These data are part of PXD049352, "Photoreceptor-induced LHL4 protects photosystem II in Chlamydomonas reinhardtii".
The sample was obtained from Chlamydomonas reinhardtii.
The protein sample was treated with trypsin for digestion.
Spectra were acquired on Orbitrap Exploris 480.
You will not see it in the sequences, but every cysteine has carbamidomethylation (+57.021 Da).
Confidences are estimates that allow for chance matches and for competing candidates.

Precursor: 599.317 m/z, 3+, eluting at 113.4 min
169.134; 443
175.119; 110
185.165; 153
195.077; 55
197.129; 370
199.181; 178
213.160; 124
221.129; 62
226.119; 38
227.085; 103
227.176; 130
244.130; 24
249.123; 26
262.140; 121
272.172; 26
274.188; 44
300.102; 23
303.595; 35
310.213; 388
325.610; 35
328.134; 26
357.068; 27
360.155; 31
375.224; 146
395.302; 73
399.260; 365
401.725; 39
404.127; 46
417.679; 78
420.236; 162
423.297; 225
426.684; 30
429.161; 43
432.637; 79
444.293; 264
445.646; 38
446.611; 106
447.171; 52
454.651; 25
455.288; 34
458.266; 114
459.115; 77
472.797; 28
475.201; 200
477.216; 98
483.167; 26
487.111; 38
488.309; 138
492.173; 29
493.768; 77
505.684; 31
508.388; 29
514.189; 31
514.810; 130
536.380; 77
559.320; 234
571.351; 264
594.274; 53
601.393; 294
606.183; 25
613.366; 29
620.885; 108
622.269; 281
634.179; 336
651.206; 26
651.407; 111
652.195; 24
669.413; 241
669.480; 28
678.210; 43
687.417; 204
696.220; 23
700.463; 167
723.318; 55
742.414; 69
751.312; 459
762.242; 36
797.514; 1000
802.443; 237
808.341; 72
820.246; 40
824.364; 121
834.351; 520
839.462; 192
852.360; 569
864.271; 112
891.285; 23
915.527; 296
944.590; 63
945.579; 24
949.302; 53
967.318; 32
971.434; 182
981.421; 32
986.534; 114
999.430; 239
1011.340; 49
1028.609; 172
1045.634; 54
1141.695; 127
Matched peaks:
262.140: y2 +DK
375.224: y3 +L
488.309: y4 +L
601.393: y5 +L
700.463: y6 +V
797.514: y7 +P
399.260: y7 2+
944.590: y8 +F
472.797: y8 2+
1045.634: y9 +T
328.134: b3 +M[Oxidation]PT[Dehydrated]
475.201: b4 +F
622.269: b5 +F
751.312: b6 +E
852.360: b7 +T
999.430: b8 +F
244.130: y2-H2O
1028.609: y9-NH3
514.810: y9-NH3 2+
227.085: b2-H2O
834.351: b7-H2O
981.421: b8-H2O
594.274: a5
723.318: a6
824.364: a7
971.434: a8
310.213: int. PVL
423.297: int. PVLL
455.288: int. LLLD
536.380: int. PVLLL
651.407: int. PVLLLD
Best candidate: M[Oxidation]PT[Dehydrated]FFETFPVLLLDK (prob. 40%); M[Oxidation]PTFFE[Dehydrated]TFPVLLLDK (prob. 40%)
Observed mass: 1794.929 Da